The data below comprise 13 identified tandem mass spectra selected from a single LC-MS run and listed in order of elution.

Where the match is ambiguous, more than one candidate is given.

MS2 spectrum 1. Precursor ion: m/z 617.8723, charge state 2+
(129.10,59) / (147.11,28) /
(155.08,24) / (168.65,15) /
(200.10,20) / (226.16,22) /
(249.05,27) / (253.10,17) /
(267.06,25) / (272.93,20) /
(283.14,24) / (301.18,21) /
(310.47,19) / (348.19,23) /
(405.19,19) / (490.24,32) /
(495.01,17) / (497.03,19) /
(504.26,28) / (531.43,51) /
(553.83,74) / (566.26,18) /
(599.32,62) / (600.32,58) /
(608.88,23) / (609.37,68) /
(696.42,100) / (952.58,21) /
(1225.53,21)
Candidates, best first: {"KPGQKPAAGKPR": "highly likely, 90%"}
Precursor error: -0.4 ppm
Matched peaks:
- int AAG, 200.10
- b(2)+, 226.16
- int PGQ, 283.14
- y(11)++, 553.83
- precursor-H2O++, 608.88
- precursor-NH3++, 609.37
- y(7)+, 696.42
- y(9)+, 952.58

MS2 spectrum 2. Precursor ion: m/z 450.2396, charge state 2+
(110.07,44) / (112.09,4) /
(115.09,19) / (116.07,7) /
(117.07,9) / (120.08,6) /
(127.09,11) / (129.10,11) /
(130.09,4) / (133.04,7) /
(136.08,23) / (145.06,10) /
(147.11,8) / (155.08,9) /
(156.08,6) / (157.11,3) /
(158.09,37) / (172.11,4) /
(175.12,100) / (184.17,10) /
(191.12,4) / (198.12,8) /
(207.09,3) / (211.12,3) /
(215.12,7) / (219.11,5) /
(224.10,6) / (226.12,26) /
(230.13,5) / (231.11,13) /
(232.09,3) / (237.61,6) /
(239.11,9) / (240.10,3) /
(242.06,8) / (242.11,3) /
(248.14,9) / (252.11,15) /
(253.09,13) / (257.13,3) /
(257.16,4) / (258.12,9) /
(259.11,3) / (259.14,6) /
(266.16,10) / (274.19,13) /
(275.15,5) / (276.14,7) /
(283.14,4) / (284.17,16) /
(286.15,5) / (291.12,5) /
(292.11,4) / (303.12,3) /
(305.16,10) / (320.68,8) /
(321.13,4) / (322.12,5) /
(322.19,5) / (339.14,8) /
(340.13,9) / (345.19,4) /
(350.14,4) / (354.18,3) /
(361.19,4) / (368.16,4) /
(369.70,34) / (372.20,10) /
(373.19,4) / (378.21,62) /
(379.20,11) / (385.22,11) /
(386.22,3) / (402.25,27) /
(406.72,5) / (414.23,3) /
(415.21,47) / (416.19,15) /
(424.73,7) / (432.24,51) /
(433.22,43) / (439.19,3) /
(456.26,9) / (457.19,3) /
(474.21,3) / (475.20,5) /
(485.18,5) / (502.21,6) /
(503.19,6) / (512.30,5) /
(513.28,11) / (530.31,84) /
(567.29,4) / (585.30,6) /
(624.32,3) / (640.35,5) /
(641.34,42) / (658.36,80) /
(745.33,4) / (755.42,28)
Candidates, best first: {"SGPQQQVR": "almost certain, 99%"}
Precursor error: +2.9 ppm
Matched peaks:
- R-NH3 immonium, 112.09
- a(2)+, 117.07
- int GP-CO, 127.09
- b(2)+, 145.06
- int GP, 155.08
- y(1)-H2O+, 157.11
- y(1)-NH3+, 158.09
- y(1)+, 175.12
- int PQ-CO, 198.12
- b(3)-H2O+, 224.10
- int PQ, 226.12
- b(3)+, 242.11
- int QQ, 257.13
- y(2)-NH3+, 257.16
- y(2)+, 274.19
- int GPQ, 283.14
- int PQQ, 354.18
- y(6)-NH3++, 369.70
- y(6)++, 378.21
- y(3)-NH3+, 385.22
- y(3)+, 402.25
- y(7)++, 406.72
- y(4)-H2O+, 512.30
- y(4)-NH3+, 513.28
- y(4)+, 530.31
- y(5)-NH3+, 641.34
- y(5)+, 658.36
- y(6)+, 755.42

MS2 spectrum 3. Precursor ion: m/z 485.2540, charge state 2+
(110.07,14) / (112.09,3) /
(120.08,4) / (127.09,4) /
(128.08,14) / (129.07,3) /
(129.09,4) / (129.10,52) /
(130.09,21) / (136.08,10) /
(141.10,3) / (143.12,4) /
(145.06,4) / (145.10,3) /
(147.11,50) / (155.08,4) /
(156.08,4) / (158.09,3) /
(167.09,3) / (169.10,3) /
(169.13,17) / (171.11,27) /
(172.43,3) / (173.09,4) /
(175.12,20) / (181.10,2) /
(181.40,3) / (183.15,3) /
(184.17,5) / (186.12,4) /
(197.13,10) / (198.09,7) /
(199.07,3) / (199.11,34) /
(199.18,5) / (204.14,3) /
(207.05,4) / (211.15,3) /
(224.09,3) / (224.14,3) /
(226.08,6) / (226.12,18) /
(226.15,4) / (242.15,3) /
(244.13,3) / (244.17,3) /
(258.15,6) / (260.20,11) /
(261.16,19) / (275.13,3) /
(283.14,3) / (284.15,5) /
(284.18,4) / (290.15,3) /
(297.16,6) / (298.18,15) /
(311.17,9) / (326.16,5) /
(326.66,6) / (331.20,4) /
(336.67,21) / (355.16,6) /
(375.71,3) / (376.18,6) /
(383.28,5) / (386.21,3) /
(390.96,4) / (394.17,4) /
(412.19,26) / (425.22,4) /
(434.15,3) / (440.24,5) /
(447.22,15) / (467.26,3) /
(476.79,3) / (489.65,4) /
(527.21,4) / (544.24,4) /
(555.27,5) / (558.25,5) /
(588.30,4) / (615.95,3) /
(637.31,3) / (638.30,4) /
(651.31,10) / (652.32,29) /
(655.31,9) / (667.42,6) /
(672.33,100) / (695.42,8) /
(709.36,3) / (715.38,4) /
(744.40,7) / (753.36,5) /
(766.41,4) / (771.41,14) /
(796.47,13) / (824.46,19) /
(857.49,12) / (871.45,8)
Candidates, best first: {"TPVPQADNK": "almost certain, 99%"}
Precursor error: +0.8 ppm
Matched peaks:
- y(1)-H2O+, 129.10
- y(1)-NH3+, 130.09
- y(1)+, 147.11
- a(2)+, 171.11
- b(2)-H2O+, 181.10
- b(2)+, 199.11
- y(2)-NH3+, 244.13
- y(2)+, 261.16
- int PQA, 297.16
- b(3)+, 298.18
- y(6)++, 336.67
- y(3)+, 376.18
- y(7)++, 386.21
- int PQAD, 412.19
- y(4)+, 447.22
- y(5)-NH3+, 558.25
- y(6)-NH3+, 655.31
- y(6)+, 672.33
- b(7)+, 709.36
- y(7)+, 771.41

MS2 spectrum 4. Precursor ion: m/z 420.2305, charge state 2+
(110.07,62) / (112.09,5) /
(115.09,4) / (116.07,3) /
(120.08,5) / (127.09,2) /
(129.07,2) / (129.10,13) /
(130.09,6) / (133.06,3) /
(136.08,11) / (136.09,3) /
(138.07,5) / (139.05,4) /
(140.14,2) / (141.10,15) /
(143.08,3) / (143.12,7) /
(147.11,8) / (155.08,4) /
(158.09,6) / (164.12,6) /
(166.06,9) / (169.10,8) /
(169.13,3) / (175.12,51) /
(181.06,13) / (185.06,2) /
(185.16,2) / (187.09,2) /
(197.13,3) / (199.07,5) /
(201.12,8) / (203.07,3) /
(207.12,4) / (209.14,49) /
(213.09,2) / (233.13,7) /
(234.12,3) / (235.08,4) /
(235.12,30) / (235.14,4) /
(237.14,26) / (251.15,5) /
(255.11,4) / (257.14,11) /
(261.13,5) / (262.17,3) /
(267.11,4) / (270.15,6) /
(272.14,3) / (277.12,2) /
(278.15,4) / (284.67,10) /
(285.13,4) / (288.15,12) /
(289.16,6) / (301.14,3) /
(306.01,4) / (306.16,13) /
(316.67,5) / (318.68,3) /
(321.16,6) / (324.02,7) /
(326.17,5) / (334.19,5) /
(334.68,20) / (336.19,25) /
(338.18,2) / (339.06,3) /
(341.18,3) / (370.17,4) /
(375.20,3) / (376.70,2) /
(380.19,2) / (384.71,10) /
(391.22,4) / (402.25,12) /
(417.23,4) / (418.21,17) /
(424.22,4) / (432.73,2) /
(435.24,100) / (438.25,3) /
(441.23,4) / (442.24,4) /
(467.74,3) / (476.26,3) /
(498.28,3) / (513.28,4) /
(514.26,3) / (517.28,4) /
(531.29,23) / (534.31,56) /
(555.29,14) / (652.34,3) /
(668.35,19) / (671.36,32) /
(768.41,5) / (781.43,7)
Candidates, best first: {"APHVPYR": "almost certain, 99%"}
Precursor error: +1.8 ppm
Matched peaks:
- H immonium, 110.07
- R-NH3 immonium, 112.09
- Y immonium, 136.08
- a(2)+, 141.10
- y(1)-NH3+, 158.09
- b(2)+, 169.10
- int VP-CO, 169.13
- y(1)+, 175.12
- int VP, 197.13
- int PH-CO, 207.12
- int HV-CO, 209.14
- int PY-CO, 233.13
- int PH, 235.12
- int HV, 237.14
- int PY, 261.13
- b(3)-H2O+, 288.15
- b(3)+, 306.16
- y(2)-NH3+, 321.16
- int PHV, 334.19
- y(5)++, 336.19
- y(2)+, 338.18
- y(6)++, 384.71
- y(3)-H2O+, 417.23
- y(3)-NH3+, 418.21
- y(3)+, 435.24
- y(4)-NH3+, 517.28
- y(4)+, 534.31
- y(5)+, 671.36
- y(6)+, 768.41

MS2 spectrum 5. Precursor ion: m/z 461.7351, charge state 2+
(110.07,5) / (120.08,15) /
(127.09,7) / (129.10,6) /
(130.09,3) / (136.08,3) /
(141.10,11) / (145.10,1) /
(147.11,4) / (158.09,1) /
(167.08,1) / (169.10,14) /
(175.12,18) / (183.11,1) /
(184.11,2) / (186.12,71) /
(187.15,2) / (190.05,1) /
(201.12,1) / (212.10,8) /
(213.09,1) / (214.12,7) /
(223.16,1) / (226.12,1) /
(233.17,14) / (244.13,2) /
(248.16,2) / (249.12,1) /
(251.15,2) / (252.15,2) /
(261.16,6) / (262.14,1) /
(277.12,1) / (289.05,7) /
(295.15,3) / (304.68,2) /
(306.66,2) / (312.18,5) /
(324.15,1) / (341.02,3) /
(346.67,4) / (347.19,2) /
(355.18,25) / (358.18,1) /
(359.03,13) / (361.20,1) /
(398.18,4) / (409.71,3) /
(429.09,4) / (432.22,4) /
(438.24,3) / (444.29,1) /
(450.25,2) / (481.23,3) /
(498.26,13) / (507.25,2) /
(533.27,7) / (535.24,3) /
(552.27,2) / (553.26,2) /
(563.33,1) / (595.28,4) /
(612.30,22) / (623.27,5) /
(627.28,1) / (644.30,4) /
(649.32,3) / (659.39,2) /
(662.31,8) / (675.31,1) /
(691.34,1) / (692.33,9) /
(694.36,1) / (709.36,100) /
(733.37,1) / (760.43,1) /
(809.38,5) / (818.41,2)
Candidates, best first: {"LFETGNNK": "highly likely, 90%", "NVPNWHR": "less likely, 5%"}
Precursor error: +0.1 ppm
Matched peaks (best match):
- F immonium, 120.08
- y(1)-H2O+, 129.10
- y(1)-NH3+, 130.09
- y(1)+, 147.11
- a(2)+, 233.17
- y(2)-NH3+, 244.13
- b(2)+, 261.16
- y(3)-NH3+, 358.18
- y(4)+, 432.22
- y(5)+, 533.27
- b(6)-H2O+, 644.30
- b(6)+, 662.31
- y(7)+, 809.38

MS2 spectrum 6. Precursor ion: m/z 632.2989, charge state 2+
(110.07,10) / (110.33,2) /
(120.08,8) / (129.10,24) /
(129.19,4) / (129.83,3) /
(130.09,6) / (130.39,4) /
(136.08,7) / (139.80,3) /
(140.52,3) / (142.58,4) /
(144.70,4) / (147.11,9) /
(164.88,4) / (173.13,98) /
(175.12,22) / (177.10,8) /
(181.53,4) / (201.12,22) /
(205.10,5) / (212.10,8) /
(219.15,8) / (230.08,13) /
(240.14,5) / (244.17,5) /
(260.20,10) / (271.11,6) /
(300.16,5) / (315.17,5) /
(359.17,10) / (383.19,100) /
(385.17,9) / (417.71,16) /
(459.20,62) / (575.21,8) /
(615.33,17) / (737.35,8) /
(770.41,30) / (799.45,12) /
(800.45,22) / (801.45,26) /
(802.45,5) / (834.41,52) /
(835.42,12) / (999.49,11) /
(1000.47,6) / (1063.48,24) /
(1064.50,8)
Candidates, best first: {"SINDPSM[+15.9949]QDLK": "almost certain, 99%"}
Precursor error: +1.6 ppm
Matched peaks:
- y(1)-H2O+, 129.10
- y(1)-NH3+, 130.09
- y(1)+, 147.11
- a(2)+, 173.13
- b(2)+, 201.12
- y(2)+, 260.20
- b(3)+, 315.17
- y(7)++, 417.71
- y(6)+, 737.35
- y(7)-CH4SO+, 770.41
- y(7)+, 834.41
- y(9)+, 1063.48

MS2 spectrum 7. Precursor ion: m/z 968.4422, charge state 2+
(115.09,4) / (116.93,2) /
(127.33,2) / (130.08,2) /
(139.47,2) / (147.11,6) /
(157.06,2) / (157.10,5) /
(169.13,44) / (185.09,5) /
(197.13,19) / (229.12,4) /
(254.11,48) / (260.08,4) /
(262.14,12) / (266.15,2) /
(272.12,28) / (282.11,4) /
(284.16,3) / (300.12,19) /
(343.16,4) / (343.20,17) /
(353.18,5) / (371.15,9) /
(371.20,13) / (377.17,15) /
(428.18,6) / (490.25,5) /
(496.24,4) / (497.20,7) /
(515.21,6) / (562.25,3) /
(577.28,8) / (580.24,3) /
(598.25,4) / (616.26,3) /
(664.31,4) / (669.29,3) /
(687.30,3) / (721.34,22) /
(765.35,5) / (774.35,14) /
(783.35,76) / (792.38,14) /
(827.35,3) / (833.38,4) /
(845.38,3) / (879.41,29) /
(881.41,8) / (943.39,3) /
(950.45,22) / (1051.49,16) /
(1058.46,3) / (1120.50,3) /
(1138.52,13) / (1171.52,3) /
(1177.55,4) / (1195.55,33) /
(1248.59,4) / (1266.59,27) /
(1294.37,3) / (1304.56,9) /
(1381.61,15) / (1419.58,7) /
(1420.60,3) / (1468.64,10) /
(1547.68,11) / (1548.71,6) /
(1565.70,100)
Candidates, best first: {"SSPVPSDAGSTASAGSSIDDK": "almost certain, 99%"}
Precursor error: -0.3 ppm
Matched peaks:
- y(1)-NH3+, 130.08
- y(1)+, 147.11
- b(2)-H2O+, 157.06
- int SP-CO, 157.10
- int PV-CO, 169.13
- int SP, 185.09
- int PV, 197.13
- int ID, 229.12
- b(3)-H2O+, 254.11
- y(2)+, 262.14
- b(3)+, 272.12
- int PSD-H2O, 282.11
- int SPV, 284.16
- int PSD, 300.12
- a(4)+, 343.20
- b(4)-H2O+, 353.18
- int PSDA, 371.15
- b(4)+, 371.20
- y(3)+, 377.17
- int PSDAG, 428.18
- y(4)+, 490.25
- int PVPSD, 496.24
- int PSDAGS, 515.21
- y(5)+, 577.28
- y(6)+, 664.31
- y(7)+, 721.34
- y(17)++, 783.35
- y(8)+, 792.38
- y(9)+, 879.41
- y(19)++, 881.41
- y(10)+, 950.45
- y(11)+, 1051.49
- y(12)-H2O+, 1120.50
- y(12)+, 1138.52
- y(13)-H2O+, 1177.55
- y(13)+, 1195.55
- y(14)+, 1266.59
- y(15)+, 1381.61
- y(16)+, 1468.64
- y(17)-H2O+, 1547.68
- y(17)+, 1565.70

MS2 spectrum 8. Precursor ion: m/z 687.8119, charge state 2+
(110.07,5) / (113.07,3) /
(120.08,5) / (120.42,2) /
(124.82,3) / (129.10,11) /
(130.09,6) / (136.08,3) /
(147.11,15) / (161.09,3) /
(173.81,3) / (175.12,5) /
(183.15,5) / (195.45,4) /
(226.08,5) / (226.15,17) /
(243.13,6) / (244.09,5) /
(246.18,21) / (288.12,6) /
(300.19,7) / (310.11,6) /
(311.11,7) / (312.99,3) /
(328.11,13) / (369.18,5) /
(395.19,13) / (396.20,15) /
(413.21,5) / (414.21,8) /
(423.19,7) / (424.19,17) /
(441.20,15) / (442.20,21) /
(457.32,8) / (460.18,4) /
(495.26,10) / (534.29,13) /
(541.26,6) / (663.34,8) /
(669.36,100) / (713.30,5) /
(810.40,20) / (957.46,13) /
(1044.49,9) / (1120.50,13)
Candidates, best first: {"ENSSFFEGQTTK": "almost certain, 99%"}
Precursor error: -0.5 ppm
Matched peaks:
- F immonium, 120.08
- y(1)-H2O+, 129.10
- y(1)-NH3+, 130.09
- y(1)+, 147.11
- b(2)-H2O+, 226.08
- b(2)+, 244.09
- y(5)+, 534.29
- y(6)+, 663.34
- y(7)+, 810.40
- y(8)+, 957.46
- y(9)+, 1044.49

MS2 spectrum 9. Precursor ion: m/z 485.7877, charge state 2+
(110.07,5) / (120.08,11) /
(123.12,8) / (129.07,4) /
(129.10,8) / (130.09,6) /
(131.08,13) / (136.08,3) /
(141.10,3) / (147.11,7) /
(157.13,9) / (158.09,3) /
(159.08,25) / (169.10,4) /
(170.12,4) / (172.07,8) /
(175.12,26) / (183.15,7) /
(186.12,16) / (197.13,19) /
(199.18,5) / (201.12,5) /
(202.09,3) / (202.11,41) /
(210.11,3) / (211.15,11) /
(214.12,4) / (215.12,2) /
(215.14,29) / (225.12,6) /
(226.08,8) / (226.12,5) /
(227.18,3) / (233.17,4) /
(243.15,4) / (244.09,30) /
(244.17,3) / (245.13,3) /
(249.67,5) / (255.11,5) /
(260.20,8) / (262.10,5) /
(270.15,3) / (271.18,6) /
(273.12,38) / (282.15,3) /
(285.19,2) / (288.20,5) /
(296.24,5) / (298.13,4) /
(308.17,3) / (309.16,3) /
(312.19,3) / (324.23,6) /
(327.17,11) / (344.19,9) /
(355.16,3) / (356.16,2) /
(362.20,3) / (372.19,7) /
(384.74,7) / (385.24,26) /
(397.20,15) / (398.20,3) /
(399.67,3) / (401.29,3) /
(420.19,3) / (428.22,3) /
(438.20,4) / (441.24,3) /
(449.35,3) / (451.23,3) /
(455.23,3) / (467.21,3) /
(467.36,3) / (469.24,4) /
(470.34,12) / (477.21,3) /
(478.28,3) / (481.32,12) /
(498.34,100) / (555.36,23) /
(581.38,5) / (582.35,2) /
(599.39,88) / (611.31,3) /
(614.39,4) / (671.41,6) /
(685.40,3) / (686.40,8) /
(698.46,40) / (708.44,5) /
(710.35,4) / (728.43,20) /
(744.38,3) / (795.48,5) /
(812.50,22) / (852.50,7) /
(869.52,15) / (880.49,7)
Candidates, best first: {"TGNVTPLIR": "almost certain, 99%"}
Precursor error: +0.1 ppm
Matched peaks:
- a(2)+, 131.08
- y(1)-NH3+, 158.09
- b(2)+, 159.08
- int GN, 172.07
- y(1)+, 175.12
- int PL-CO, 183.15
- int NV-CO, 186.12
- int LI-CO, 199.18
- int VT, 201.12
- int PL, 211.15
- int NV, 214.12
- int LI, 227.18
- a(3)+, 245.13
- y(4)++, 249.67
- b(3)-H2O+, 255.11
- y(2)-NH3+, 271.18
- b(3)+, 273.12
- y(2)+, 288.20
- int TPL, 312.19
- int PLI, 324.23
- a(4)+, 344.19
- b(4)-NH3+, 355.16
- b(4)+, 372.19
- y(3)+, 401.29
- b(5)-H2O+, 455.23
- y(4)-NH3+, 481.32
- y(4)+, 498.34
- y(5)-H2O+, 581.38
- y(5)+, 599.39
- y(6)+, 698.46
- y(7)-NH3+, 795.48
- y(7)+, 812.50
- y(8)-NH3+, 852.50
- y(8)+, 869.52

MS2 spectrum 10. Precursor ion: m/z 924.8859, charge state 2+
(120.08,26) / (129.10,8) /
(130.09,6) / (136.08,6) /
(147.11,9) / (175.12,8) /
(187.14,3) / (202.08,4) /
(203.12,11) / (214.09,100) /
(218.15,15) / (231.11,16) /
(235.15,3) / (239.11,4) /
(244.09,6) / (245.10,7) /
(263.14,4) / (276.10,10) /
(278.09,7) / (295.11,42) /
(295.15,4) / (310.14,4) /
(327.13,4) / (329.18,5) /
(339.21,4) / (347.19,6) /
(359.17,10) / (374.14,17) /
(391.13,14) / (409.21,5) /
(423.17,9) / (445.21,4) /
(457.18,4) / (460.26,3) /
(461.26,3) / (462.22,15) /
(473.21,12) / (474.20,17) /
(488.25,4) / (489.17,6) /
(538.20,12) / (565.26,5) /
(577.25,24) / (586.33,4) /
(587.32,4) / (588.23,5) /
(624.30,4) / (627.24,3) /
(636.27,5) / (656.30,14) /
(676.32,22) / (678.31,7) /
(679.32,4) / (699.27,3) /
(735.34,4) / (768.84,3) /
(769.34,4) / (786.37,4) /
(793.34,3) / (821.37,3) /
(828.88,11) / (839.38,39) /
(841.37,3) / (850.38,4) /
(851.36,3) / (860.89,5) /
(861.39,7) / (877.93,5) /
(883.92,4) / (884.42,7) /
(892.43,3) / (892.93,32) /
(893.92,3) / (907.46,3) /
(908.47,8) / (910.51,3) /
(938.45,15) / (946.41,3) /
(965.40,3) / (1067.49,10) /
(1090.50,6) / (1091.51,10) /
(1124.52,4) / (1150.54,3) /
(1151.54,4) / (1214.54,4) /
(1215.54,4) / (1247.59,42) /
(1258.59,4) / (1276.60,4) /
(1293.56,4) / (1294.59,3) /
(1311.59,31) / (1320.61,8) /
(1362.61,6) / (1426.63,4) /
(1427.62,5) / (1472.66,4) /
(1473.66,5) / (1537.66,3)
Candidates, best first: {"FM[+15.9949]QDPM[+15.9949]EVYVDDEAK": "almost certain, 99%"}
Precursor error: -1.1 ppm
Matched peaks:
- F immonium, 120.08
- y(1)-H2O+, 129.10
- y(1)-NH3+, 130.09
- Y immonium, 136.08
- y(1)+, 147.11
- y(2)+, 218.15
- b(2)-CH4SO+, 231.11
- b(2)+, 295.11
- y(3)-H2O+, 329.18
- y(3)+, 347.19
- b(3)-CH4SO+, 359.17
- int PM[+15.9949]E, 374.14
- int M[+15.9949]QD, 391.13
- b(3)+, 423.17
- y(4)+, 462.22
- int PM[+15.9949]EV, 473.21
- b(4)-CH4SO+, 474.20
- int DPM[+15.9949]E, 489.17
- b(4)+, 538.20
- y(5)+, 577.25
- y(11)-CH4SO++, 624.30
- int PM[+15.9949]EVY, 636.27
- y(11)++, 656.30
- y(6)+, 676.32
- int PM[+15.9949]EVYV, 735.34
- y(13)-H2O++, 768.84
- y(13)-H2O++ iso1, 769.34
- y(7)-H2O+, 821.37
- y(7)+, 839.38
- y(14)++, 851.36
- y(8)+, 938.45
- y(9)+, 1067.49
- y(10)-CH4SO+, 1150.54
- y(10)-CH4SO+ iso1, 1151.54
- y(10)+, 1214.54
- y(10)+ iso1, 1215.54
- y(11)-CH4SO+, 1247.59
- y(11)+, 1311.59
- y(12)-CH4SO+, 1362.61
- y(13)-NH3+, 1537.66

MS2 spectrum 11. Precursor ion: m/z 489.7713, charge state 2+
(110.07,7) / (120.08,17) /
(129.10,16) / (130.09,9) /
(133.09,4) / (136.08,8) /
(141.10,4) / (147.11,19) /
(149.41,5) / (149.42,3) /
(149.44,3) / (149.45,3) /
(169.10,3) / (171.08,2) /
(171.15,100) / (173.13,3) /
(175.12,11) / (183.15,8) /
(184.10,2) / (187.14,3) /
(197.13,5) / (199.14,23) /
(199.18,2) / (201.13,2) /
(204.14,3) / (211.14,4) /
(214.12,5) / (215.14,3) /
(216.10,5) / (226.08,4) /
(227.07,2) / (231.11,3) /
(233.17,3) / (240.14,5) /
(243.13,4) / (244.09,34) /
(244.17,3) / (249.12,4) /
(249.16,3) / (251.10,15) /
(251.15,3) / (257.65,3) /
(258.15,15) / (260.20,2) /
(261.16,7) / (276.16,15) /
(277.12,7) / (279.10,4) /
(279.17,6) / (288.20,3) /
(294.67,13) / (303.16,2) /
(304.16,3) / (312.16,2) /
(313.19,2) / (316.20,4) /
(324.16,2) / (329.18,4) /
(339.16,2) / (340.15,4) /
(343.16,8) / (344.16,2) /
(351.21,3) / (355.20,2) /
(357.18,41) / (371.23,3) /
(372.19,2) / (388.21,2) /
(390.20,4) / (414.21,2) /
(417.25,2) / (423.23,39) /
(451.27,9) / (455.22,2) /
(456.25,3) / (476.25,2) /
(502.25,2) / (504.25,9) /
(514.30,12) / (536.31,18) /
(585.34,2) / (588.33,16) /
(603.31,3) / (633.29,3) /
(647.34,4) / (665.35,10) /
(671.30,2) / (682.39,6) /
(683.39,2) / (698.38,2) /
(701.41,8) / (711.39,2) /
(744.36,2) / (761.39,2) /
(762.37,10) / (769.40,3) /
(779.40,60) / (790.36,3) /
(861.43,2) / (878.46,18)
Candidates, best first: {"KENKFNAK": "highly likely, 90%"}
Precursor error: -1.4 ppm
Matched peaks:
- F immonium, 120.08
- y(1)-H2O+, 129.10
- y(1)-NH3+, 130.09
- y(1)+, 147.11
- y(2)-NH3+, 201.13
- y(4)++, 240.14
- b(2)+, 258.15
- b(3)+, 372.19
- b(5)+, 647.34
- b(6)-NH3+, 744.36
- b(6)+, 761.39

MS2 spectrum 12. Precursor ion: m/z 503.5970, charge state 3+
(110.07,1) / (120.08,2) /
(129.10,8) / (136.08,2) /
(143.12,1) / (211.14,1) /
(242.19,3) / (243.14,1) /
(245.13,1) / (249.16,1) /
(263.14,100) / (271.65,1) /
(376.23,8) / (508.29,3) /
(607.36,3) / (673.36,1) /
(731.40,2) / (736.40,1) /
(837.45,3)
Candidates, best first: {"HLPHGFFEQQLR": "highly likely, 90%"}
Precursor error: +0.5 ppm
Matched peaks:
- H immonium, 110.07
- F immonium, 120.08
- b(4)++, 243.14
- b(5)++, 271.65
- y(5)+, 673.36

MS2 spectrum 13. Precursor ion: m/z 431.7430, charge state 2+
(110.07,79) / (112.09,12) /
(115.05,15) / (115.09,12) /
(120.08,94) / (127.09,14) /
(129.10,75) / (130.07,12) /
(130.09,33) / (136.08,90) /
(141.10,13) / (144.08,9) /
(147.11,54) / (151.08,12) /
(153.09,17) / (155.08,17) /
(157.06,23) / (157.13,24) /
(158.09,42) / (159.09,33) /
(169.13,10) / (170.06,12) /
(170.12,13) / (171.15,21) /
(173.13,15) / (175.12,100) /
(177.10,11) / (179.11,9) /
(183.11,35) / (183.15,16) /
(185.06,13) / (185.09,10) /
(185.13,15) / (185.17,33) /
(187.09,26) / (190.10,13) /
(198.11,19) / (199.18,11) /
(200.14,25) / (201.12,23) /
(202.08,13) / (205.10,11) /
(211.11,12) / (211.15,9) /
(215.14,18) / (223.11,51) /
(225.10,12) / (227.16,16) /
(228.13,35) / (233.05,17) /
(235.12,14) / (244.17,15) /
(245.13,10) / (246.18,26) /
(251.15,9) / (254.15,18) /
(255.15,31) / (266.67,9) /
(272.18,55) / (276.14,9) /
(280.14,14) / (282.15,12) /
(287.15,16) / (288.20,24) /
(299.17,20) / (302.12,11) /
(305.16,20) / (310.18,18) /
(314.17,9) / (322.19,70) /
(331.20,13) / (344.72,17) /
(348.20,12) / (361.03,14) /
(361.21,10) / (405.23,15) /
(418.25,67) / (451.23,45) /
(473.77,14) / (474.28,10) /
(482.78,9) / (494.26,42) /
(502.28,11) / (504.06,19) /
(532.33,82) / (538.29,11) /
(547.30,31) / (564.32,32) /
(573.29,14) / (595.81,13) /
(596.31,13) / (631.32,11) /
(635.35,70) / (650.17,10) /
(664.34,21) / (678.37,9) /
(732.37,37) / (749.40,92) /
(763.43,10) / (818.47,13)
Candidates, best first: {"INALEFR": "almost certain, 99%"}
Precursor error: +0.7 ppm
Matched peaks:
- R-NH3 immonium, 112.09
- F immonium, 120.08
- y(1)-NH3+, 158.09
- y(1)+, 175.12
- a(2)+, 200.14
- b(2)-NH3+, 211.11
- b(2)+, 228.13
- b(3)-NH3+, 282.15
- b(3)+, 299.17
- y(2)-NH3+, 305.16
- int ALE, 314.17
- y(2)+, 322.19
- y(3)+, 451.23
- y(4)-NH3+, 547.30
- y(4)+, 564.32
- y(5)+, 635.35
- y(6)-NH3+, 732.37
- y(6)+, 749.40

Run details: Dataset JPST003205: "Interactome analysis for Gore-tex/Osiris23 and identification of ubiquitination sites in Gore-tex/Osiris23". Source organism: Drosophila melanogaster. Sample conditions: strain: Schneider 2 (S2) cells; material: cultured cells; medium: Sf-900II serum-free medium. Enzymatic digestion was performed using trypsin.